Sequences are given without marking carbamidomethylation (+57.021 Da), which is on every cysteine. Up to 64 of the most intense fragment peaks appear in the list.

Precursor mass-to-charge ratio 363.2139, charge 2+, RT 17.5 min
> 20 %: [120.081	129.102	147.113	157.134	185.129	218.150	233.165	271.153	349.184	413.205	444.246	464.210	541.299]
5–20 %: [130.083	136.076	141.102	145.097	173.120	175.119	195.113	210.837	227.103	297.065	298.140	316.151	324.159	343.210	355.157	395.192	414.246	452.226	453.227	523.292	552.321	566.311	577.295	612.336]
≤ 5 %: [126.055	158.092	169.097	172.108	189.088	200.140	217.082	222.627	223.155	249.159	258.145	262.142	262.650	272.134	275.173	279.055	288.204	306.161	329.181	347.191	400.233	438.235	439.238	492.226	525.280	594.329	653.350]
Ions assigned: y1 (147.11), y2 (218.15), y3 (347.19), y4 (444.25), y4²⁺ (222.63), y5 (541.30), y5²⁺ (271.15), y6 (612.34), b2 (185.13), y1-H2O (129.10), y2-H2O (200.14), y3-H2O (329.18), y5-H2O (523.29), y6-H2O (594.33), a2 (157.13), internal AP-CO (141.10), internal AP (169.10), internal PP (195.11), internal PE (227.10), internal PEA (298.14), internal PPE (324.16), internal APPE (395.19)
Peptide matches:
* IAPPEAK, almost certain
PTMs: none
Molecular formula: C33H56N8O10
Mass error: +1.8 ppm
Intensity explained: 51%
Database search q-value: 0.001
Protein's organism: Brucella abortus
Precursor neutral mass: 724.413 Da
Order taken from the database: none

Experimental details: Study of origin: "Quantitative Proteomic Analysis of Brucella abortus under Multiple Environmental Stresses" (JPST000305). Organism of origin: Brucella abortus. Cells were washed, sonicated in lysis buffer, then proteins were reduced, alkylated and trypsin-digested in solution. Nano-LC C18, 195 min gradient, Q Exactive HF, data-dependent top-15 HCD, label-free quantification with Proteome Discoverer/SEQUEST. Sample conditions: strain: 104-M; material: cells. Protein cleavage by trypsin.